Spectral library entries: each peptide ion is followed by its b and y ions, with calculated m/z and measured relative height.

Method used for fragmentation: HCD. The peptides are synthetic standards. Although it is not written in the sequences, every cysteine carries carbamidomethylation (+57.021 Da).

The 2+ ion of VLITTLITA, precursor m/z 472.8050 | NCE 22
191.103[999] [y2]
213.160[284] [b2]
528.339[141] [b5]
641.423[456] [b6]
754.507[325] [b7]

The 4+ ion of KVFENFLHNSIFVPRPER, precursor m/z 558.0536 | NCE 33
175.119[746] [y1]
228.171[84] [b2]
327.688[28] [y5(2+)]
375.239[28] [b3]
401.214[41] [y3]
450.756[57] [y7(2+)]
451.246[298] [y11(3+)]
488.941[38] [y12(3+)]
504.282[37] [b4]
507.298[69] [y8(2+)]
508.272[78] [b8(2+)]
537.963[84] [y13(3+)]
550.814[313] [y9(2+)]
565.293[43] [b9(2+)]
575.978[197] [y14(3+)]
607.836[819] [y10(2+)]
610.333[37] [b15(3+)]
618.325[99] [b5]
618.992[101] [y15(3+)]
668.015[917] [y16(3+)]
676.365[999] [y11(2+)]
701.037[321] [y17(3+)]
732.907[309] [y12(2+)]
765.393[70] [b6]
806.441[133] [y13(2+)]
863.463[206] [y14(2+)]
927.984[103] [y15(2+)]

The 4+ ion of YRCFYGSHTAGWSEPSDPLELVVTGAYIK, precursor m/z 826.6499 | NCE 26
147.113[183] [y1]
260.197[118] [y2]
423.260[108] [y3]
494.297[134] [y4]
551.319[566] [y5]
650.780[44] [b11(2+)]
651.887[159] [y12(2+)]
652.366[738] [y6]
700.295[342] [b18(3+)]
737.990[85] [b19(3+)]
743.820[85] [b12(2+)]
751.435[999] [y7]
781.004[176] [b20(3+)]
787.336[165] [b13(2+)]
801.443[152] [y15(2+)]
818.699[84] [b21(3+)]
850.503[541] [y8]
851.857[568] [b14(2+)]
909.480[97] [y17(2+)]
963.587[276] [y9]
1001.413[881] [b17(2+)]
1092.630[190] [y10]
1106.481[137] [b19(2+)]
1171.003[403] [b20(2+)]
1172.494[205] [b9]
1227.545[121] [b21(2+)]

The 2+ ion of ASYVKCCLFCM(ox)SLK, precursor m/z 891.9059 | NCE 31
147.113[246] [y1]
159.076[48] [b2]
260.197[141] [y2]
322.140[999] [b3]
347.229[219] [y3]
421.208[369] [b4]
494.264[130] [y4]
565.262[30] [b9(2+)]
617.758[22] [y9(2+)]
654.295[277] [y5]
681.805[392] [y10(2+)]
709.334[239] [b6]
731.340[188] [y11(2+)]
801.363[301] [y6]
812.871[110] [y12(2+)]
818.853[27] [b13(2+)]
856.387[106] [y13(2+)]
869.364[125] [b7]
914.447[129] [y7]
982.448[114] [b8]
1074.478[268] [y8]
1129.517[125] [b9]
1234.509[667] [y9]
1289.548[39] [b10]
1362.604[416] [y10]
1461.672[61] [y11]

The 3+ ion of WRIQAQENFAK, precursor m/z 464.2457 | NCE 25
147.113[199] [y1]
218.150[141] [y2]
228.640[33] [b3(2+)]
240.134[14] [y4(2+)]
292.669[308] [b4(2+)]
328.187[327] [b5(2+)]
343.188[189] [b2]
365.218[109] [y3]
368.685[57] [y6(2+)]
392.217[96] [b6(2+)]
404.203[40] [y7(2+)]
456.272[129] [b3]
456.738[47] [b7(2+)]
479.261[392] [y4]
513.759[27] [b8(2+)]
524.775[18] [y9(2+)]
584.330[540] [b4]
587.294[30] [b9(2+)]
602.825[640] [y10(2+)]
608.304[999] [y5]
622.812[31] [b10(2+)]
655.367[427] [b5]
736.362[392] [y6]
783.426[103] [b6]
807.400[369] [y7]
912.469[29] [b7]
935.458[23] [y8]
1026.512[33] [b8]
1048.542[17] [y9]

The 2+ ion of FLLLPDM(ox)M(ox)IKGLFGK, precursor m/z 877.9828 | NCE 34
147.113[38] [y1]
204.134[82] [y2]
261.160[999] [b2]
351.203[79] [y3]
374.244[418] [b3]
464.287[11] [y4]
487.328[16] [b4]
521.308[79] [y5]
528.783[24] [y9(2+)]
586.296[15] [y10(2+)]
634.823[142] [y11(2+)]
649.403[89] [y6]
691.365[34] [y12(2+)]
747.907[5] [y13(2+)]
762.487[33] [y7]
909.523[17] [y8]
1056.558[19] [y9]
1171.585[11] [y10]
1268.638[116] [y11]
1381.722[11] [y12]
1494.806[6] [y13]